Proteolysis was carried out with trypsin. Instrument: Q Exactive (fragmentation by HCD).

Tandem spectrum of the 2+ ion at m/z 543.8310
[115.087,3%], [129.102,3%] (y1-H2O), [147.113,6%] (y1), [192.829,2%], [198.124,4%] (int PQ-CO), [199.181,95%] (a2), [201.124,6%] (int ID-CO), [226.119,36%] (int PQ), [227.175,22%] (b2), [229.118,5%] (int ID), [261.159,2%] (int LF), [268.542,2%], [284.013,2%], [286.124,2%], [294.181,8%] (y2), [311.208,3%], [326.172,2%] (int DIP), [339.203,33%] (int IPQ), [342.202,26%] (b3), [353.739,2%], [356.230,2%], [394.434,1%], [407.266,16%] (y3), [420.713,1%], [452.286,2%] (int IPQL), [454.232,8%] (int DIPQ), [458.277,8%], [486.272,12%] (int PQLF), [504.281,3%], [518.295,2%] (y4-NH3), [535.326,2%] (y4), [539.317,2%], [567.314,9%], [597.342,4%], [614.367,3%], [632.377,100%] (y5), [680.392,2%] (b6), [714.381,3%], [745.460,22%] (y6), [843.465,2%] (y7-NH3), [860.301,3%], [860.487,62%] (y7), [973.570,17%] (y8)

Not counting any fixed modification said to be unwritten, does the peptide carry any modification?
No reportable modification.

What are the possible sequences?
1) IIDIPQLFK - almost certain, 99%

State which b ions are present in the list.
b2, b3 and b6.

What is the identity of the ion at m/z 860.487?
m/z 860.487 = y7; the last 7 residues (DIPQLFK), charge 1+.

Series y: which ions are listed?
y1, y2, y3, y4, y5, y6, y7 and y8.